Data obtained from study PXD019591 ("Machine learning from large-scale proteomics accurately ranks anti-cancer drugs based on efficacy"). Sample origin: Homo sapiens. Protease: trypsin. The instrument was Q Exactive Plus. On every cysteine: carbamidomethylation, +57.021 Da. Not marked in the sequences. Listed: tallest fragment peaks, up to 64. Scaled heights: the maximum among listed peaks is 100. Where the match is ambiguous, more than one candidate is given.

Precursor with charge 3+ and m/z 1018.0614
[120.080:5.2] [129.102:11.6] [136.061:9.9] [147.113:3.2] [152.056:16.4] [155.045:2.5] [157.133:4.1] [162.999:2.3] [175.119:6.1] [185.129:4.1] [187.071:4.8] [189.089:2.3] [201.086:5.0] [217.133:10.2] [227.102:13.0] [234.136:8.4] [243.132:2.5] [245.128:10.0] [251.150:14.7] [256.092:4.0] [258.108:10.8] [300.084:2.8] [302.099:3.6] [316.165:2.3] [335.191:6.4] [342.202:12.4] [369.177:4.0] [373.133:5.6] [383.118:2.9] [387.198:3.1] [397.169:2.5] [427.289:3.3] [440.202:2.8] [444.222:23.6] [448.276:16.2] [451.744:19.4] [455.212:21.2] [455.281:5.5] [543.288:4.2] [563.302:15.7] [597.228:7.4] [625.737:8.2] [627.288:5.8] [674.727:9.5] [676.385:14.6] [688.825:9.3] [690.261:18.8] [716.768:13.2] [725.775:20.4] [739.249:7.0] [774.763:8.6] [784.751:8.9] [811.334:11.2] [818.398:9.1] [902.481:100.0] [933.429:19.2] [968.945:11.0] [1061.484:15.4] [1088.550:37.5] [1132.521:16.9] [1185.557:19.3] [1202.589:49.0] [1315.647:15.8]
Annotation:
- 147.113: y1 +K
- 335.191: y3 +TS
- 448.276: y4 +L
- 563.302: y5 +D
- 676.385: y6 +L
- 902.481: y8 +PE
- 451.744: y8^2
- 1088.550: y10 +GE
- 1202.589: y11 +N
- 251.150: b2 +LH
- 627.288: b6
- 129.102: y1-18
- 1185.557: y11-17
- 811.334: b8-98
- 784.751: b14-98^2
- 157.133: int. AL-28
- 185.129: int. AL
- 187.071: int. GE
- 189.089: int. TS
- 201.086: int. EA
- 227.102: int. EP
- 243.132: int. EL
- 258.108: int. GEA
- 302.099: int. EDG
- 342.202: int. LDL
- 373.133: int. DGEA
- 455.212: int. PELD
- 120.080: imm(F)
ID: LHGGFDS(ph)DCS(ph)EDGEALNGEPELDLTSK
Assignment confidence: 90%
Alternative assignments: none
Modified residues: phosphorylation on S7 and phosphorylation on S10
Elemental formula: C119H184N32O56P2S
Theoretical neutral mass: 3051.1730 Da
Precursor error: -3.5 ppm
Intensity explained: 57%
Protein's organism: Homo sapiens
Residues whose order the peaks leave open: L1-H2, G3-D6, S7-L16, G18-E19, P20-E21, T25-S26